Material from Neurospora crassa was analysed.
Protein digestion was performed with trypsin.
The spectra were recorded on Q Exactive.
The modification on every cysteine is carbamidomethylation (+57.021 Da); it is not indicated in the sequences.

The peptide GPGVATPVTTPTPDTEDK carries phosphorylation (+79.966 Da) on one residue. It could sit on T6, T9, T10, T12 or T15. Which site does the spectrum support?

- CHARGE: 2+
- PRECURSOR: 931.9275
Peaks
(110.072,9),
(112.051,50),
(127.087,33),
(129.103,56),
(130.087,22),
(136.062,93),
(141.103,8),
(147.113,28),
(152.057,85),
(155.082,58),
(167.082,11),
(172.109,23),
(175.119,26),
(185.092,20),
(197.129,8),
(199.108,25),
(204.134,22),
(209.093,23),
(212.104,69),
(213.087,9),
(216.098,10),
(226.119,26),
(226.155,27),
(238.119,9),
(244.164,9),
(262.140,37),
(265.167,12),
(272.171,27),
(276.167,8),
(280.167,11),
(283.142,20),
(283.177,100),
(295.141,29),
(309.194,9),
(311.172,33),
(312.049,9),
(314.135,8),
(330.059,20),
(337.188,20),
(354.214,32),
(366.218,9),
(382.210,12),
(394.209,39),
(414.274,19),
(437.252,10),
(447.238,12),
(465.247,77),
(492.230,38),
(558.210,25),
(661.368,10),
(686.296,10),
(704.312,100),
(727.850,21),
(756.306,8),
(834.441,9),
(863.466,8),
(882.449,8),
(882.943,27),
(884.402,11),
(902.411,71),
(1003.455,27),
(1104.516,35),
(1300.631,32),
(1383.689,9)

The evidence from y(10) at 1104.516 and y(12) at 1300.631 fits T6 and not T9. y(9) at 1003.455, y(10) at 1104.516 and y(12) at 1300.631 can be matched with the modification on T6, but not with it on T10. The site that agrees with y(8) at 902.411, y(10) at 1104.516 and y(12) at 1300.631 is T6 and not T12. The peptide is GPGVAT[Phospho]PVTTPTPDTEDK; the site is T6.

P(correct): 99%
Explained peaks: a(2) (127.087); y(1)-18 (129.103); y(1)-17 (130.087); y(1) (147.113); b(2) (155.082); internal-PD-28 (185.092); internal-PV (197.129); internal-TP (199.108); b(3) (212.104); internal-PD (213.087); y(2) (262.140); a(4) (283.177); b(4) (311.172); internal-TPD (314.135); a(5) (354.214); b(5) (382.210); b(6)-98 (465.247); y(4) (492.230); b(8)-98 (661.368); y(6)-18 (686.296); y(6) (704.312); y(14)-98(2+) (727.850); b(10)-98 (863.466); precursor-98(2+) (882.943); y(8)-18 (884.402); y(8) (902.411); y(9) (1003.455); y(10) (1104.516); y(12) (1300.631)